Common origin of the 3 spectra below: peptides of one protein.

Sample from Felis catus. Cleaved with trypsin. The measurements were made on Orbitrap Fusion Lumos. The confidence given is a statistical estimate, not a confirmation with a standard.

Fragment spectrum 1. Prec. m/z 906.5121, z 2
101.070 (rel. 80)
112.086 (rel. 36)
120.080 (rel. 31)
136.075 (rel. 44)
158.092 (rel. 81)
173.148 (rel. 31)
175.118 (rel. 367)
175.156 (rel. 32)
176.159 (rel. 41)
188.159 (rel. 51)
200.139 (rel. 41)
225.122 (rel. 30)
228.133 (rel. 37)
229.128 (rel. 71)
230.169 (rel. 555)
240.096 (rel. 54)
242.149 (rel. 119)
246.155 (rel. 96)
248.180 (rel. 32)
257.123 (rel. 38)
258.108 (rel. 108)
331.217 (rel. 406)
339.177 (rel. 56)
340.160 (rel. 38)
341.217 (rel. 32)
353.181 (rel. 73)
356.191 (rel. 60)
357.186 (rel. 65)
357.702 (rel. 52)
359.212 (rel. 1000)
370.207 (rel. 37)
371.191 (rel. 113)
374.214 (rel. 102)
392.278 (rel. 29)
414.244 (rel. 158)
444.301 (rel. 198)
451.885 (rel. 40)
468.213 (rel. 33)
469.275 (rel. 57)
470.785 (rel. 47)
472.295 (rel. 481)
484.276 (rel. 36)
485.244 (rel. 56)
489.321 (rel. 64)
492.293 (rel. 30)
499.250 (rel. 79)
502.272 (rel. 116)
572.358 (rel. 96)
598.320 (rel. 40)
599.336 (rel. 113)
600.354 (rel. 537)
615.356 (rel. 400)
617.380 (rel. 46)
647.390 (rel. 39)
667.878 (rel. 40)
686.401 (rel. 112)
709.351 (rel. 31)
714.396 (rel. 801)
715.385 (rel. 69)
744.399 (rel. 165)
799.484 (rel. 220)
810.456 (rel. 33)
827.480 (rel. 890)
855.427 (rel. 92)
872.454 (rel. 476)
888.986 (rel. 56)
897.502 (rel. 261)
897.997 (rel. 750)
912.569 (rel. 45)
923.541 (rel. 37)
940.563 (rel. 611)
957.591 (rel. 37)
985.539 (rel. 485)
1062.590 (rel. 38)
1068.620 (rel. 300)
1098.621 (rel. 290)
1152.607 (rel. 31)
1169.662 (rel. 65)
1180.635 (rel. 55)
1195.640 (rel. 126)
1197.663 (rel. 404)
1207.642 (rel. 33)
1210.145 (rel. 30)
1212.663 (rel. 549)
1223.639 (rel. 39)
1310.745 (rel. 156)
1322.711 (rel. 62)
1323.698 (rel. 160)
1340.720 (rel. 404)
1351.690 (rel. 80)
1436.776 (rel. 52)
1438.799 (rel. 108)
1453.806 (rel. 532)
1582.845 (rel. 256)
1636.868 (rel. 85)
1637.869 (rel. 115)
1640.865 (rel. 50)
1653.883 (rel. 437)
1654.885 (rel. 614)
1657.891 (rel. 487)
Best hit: [TMT6plex]-ELQNLIQELQQAR, probability 99%
Ion assignments: 101.07 = imm Q | 112.09 = imm R-NH3 | 158.09 = y1-NH3+ | 175.12 = y1+ | 200.14 = internal NL-CO | 228.13 = internal NL | 229.13 = y2-NH3+ | 230.17 = whole tag | 240.10 = internal QE-H2O | 242.15 = internal LQ | 246.16 = y2+ | 257.12 = internal QQ | 258.11 = internal QE | 331.22 = a1+ | 341.22 = internal NLI | 353.18 = internal IQE-H2O | 356.19 = internal LQN | 357.19 = y3-NH3+ | 359.21 = b1+ | 370.21 = internal LQQ | 371.19 = internal IQE | 374.21 = y3+ | 444.30 = a2+ | 469.28 = internal LQNL | 472.30 = b2+ | 484.28 = internal LIQE | 485.24 = y4-NH3+ | 499.25 = internal QELQ | 502.27 = y4+ | 572.36 = a3+ | 600.35 = b3+ | 615.36 = y5+ | 686.40 = a4+ | 714.40 = b4+ | 744.40 = y6+ | 799.48 = a5+ | 810.46 = b5-NH3+ | 827.48 = b5+ | 855.43 = y7-NH3+ | 872.45 = y7+ | 897.50 = parent-H2O++ | 898.00 = parent-NH3++ | 912.57 = a6+ | 923.54 = b6-NH3+ | 940.56 = b6+ | 985.54 = y8+ | 1068.62 = b7+ | 1098.62 = y9+ | 1169.66 = a8+ | 1180.64 = b8-NH3+ | 1195.64 = y10-NH3+ | 1197.66 = b8+ | 1212.66 = y10+ | 1310.75 = b9+ | 1322.71 = y11-H2O+ | 1323.70 = y11-NH3+ | 1340.72 = y11+ | 1436.78 = y12-NH3+ | 1438.80 = b10+ | 1453.81 = y12+

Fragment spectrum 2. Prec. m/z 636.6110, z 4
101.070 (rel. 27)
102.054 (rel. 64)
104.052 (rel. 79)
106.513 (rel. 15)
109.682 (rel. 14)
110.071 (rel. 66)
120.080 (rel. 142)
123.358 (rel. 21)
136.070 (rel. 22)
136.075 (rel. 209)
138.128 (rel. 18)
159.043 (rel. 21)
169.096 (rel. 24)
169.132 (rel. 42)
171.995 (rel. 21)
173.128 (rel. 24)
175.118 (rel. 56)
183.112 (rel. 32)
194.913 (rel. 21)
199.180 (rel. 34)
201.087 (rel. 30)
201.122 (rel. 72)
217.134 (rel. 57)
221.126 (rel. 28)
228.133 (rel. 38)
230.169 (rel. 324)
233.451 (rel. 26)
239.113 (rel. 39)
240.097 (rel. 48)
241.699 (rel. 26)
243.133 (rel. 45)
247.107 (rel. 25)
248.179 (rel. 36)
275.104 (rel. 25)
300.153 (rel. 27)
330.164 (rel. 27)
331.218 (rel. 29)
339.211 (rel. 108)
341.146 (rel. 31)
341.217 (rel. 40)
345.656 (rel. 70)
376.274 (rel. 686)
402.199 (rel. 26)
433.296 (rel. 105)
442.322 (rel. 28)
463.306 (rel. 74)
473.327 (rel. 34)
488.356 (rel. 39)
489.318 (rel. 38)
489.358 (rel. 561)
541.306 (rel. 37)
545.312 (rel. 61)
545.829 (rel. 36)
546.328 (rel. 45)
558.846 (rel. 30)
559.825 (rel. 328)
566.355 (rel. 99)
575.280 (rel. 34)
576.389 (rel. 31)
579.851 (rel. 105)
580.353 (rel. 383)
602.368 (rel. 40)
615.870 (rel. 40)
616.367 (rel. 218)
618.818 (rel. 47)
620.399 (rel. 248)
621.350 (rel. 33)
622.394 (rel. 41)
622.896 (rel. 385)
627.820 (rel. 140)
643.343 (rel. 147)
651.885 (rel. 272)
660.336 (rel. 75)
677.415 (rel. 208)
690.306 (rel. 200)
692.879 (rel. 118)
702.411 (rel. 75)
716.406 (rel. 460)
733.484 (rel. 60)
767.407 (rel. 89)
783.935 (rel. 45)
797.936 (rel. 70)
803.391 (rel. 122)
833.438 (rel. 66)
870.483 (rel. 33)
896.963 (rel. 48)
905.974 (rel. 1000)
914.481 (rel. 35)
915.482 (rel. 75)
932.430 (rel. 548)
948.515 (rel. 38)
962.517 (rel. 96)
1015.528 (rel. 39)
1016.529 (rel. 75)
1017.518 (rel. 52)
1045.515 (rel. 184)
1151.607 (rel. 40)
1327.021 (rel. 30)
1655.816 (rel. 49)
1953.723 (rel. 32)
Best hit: [TMT6plex]-TVDDTK[TMT6plex]LAEYTDLMLK[TMT6plex], probability 99%
Ion assignments: 102.05 = imm E | 104.05 = imm M | 136.08 = imm Y | 201.09 = internal AE | 230.17 = whole tag | 330.16 = internal TDL | 331.22 = b1+ | 376.27 = y1+ | 489.36 = y2+ | 545.31 = b3+ | 559.83 = b6++ | 616.37 = b7++ | 620.40 = y3+ | 651.89 = b8++ | 660.34 = b4+ | 716.41 = b9++ | 733.48 = y4+ | 797.94 = b10++ | 896.96 = b12-H2O++ | 905.97 = b12++ | 962.52 = b13++

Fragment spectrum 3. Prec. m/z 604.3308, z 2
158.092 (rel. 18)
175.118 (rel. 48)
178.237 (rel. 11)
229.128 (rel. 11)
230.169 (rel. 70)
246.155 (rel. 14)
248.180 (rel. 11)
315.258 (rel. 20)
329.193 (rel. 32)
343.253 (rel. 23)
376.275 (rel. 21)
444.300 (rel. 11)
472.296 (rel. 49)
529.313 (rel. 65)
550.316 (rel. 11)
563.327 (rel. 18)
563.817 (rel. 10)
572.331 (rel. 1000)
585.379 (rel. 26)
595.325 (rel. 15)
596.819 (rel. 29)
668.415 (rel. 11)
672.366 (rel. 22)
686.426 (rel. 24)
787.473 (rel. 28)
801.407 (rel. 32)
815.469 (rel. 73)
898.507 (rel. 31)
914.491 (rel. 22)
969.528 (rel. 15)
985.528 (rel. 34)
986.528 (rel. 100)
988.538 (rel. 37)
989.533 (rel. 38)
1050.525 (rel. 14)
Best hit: [TMT6plex]-LELTEM[Oxidation]AR, probability 99%
Ion assignments: 158.09 = y1-NH3+ | 175.12 = y1+ | 229.13 = y2-NH3+ | 230.17 = whole tag | 246.16 = y2+ | 315.26 = a1+ | 329.19 = y3-CH4SO+ | 343.25 = b1+ | 444.30 = a2+ | 472.30 = b2+ | 572.33 = parent-CH4SO++ | 585.38 = b3+ | 595.33 = parent-H2O++ | 668.42 = b4-H2O+ | 672.37 = y6-CH4SO+ | 686.43 = b4+ | 787.47 = a5+ | 801.41 = y7-CH4SO+ | 815.47 = b5+ | 898.51 = b6-CH4SO+

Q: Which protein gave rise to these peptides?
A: Calbindin (CALB1, A0ABI7YP69).

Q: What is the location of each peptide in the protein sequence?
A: ELQNLIQELQQAR (35-47), TVDDTKLAEYTDLMLK (147-162), LELTEMAR (172-179).

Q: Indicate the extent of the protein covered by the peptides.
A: covered=37; length=271 residues; coverage=14%